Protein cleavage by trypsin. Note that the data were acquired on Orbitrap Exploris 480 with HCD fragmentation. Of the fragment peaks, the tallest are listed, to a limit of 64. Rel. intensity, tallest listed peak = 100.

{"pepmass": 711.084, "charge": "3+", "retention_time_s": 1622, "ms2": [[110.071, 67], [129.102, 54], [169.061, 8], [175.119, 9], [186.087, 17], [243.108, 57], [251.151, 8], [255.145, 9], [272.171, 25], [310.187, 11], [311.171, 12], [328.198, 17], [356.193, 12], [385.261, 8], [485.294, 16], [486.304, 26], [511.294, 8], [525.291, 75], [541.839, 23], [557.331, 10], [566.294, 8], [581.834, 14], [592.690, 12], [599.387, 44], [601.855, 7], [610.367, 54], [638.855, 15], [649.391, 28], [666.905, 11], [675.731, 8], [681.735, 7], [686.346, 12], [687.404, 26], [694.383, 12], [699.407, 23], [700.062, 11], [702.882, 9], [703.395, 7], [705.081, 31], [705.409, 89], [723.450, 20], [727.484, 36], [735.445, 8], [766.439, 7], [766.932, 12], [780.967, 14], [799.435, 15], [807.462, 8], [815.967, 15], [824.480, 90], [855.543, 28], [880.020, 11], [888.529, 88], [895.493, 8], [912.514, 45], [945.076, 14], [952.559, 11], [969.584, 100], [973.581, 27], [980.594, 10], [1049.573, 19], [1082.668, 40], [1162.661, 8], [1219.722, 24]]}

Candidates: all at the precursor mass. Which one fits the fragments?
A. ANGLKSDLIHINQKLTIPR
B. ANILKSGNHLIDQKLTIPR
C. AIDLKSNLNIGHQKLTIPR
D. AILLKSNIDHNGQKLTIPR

Candidate A. For the b and y ions, the match counts are 32 for A, 12 for B, 10 for C and 10 for D.

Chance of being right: 0.99
Assigned peaks: 969.584 (y8), 824.480 (y14^2), 705.409 (precursor-NH3^3), 888.529 (y15^2), 525.291 (b10^2), 110.071 (immonium H), 243.108 (b3), 610.367 (y10^2), 912.514 (b9), 599.387 (y5), 1082.668 (y9), 727.484 (y6), 705.081 (precursor-H2O^3), 855.543 (y7), 649.391 (y17^3), 973.581 (y17^2), 486.304 (y4), 687.404 (y18^3), 272.171 (y2), 1219.722 (y10), 541.839 (y9^2), 723.450 (y12^2), 1049.573 (b10), 186.087 (b2), 328.198 (a4), 485.294 (y8^2), 799.435 (b8), 638.855 (b12^2), 815.967 (y14-NH3^2), 581.834 (b11^2), 780.967 (y13^2), 945.076 (y16^2), 766.932 (b14^2), 686.346 (b7), 356.193 (b4), 666.905 (y11^2), 880.020 (y15-NH3^2), 952.559 (y8-NH3), 702.882 (b13^2), 175.119 (y1), 255.145 (y2-NH3), 1162.661 (b11), 169.061 (b2-NH3), 895.493 (b9-NH3), 251.151 (internal-IH), 601.855 (y10-NH3^2)